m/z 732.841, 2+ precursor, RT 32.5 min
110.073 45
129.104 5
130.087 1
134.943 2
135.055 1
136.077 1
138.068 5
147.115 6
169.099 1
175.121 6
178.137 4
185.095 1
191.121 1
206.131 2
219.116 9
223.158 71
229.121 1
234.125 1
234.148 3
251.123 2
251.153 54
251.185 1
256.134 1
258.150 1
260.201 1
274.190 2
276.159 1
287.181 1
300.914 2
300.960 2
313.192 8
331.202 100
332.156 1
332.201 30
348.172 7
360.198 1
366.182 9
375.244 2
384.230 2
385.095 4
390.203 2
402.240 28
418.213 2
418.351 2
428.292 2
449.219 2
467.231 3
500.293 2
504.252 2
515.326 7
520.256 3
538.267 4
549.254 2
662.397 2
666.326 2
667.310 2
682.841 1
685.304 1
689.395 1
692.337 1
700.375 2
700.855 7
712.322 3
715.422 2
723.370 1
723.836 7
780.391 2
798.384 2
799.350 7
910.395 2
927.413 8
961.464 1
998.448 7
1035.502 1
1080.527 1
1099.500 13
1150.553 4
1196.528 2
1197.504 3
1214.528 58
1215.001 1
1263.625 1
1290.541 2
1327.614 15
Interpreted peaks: 175.12: y1 +R, 418.21: y3 +NE, 549.25: y4 +M, 712.32: y5 +Y, 799.35: y6 +S, 927.41: y7 +Q, 998.45: y8 +A, 1099.50: y9 +T, 1214.53: y10 +D, 1327.61: y11 +I, 251.15: b2 +HI, 366.18: b3 +D, 467.23: b4 +T, 538.27: b5 +A, 666.33: b6 +Q, 910.40: y7-NH3, 1196.53: y10-H2O, 1197.50: y10-NH3, 348.17: b3-H2O, 449.22: b4-H2O, 520.26: b5-H2O, 223.16: a2, 723.84: precursor-H2O²⁺, 229.12: int ID, 110.07: immonium H, 136.08: immonium Y
Ranked matches:
#1 HIDTAQSYMNER [0.99]
Mods: none
Molecular formula: C60H93N19O22S
Monoisotopic mass: 1463.6463 Da
Cleavages seen: 10 of 11
Protein: Aldo/keto reductase (RAK27_09680, A0AAW9K415)
Residues: 41-52
Order taken from the database: N10-E11

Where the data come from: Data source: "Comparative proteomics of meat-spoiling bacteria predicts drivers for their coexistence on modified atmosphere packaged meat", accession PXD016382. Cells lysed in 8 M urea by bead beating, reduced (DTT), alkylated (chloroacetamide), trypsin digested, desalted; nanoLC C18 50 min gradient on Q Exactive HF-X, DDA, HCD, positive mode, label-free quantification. Sample details: material: bacterial cells; medium: meat simulation medium; time: exponential growth phase. Protein cleavage by trypsin. Instrument used: Q Exactive HF-X. Fragmentation used: HCD.